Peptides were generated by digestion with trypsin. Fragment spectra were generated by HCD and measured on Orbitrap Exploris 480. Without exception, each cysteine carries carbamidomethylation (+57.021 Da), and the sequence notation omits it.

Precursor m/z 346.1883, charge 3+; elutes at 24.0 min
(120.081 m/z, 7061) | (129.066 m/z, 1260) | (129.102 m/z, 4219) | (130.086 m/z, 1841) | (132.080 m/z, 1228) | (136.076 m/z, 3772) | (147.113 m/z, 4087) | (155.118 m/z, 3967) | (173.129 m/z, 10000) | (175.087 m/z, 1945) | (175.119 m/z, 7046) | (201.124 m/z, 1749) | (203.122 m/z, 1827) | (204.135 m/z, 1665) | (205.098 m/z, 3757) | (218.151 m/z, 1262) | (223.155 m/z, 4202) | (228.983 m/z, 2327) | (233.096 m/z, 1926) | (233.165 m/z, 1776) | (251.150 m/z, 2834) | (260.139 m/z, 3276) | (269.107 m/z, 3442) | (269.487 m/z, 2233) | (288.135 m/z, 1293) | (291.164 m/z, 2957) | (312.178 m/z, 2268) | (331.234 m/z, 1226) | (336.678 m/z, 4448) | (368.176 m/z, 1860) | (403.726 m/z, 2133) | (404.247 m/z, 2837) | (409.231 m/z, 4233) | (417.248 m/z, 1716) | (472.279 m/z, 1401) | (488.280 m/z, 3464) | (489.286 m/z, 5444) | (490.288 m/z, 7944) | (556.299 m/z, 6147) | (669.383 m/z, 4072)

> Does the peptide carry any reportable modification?
No, there is none to report.

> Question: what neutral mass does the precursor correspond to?
In daltons, 1035.543, from (m/z − 1.00728) × 3.

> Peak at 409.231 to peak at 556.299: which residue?
Subtraction gives 147.068, which matches the residue mass of phenylalanine (F) (147.068).

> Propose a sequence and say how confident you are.
VMHIFPHR (confident)

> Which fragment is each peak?
imm. F 120.081 | y1 175.119 | a2 203.122 | y6³⁺ 269.487 | y2 312.178 | b3 368.176 | y6²⁺ 403.726 | y3 409.231 | y4 556.299 | y5 669.383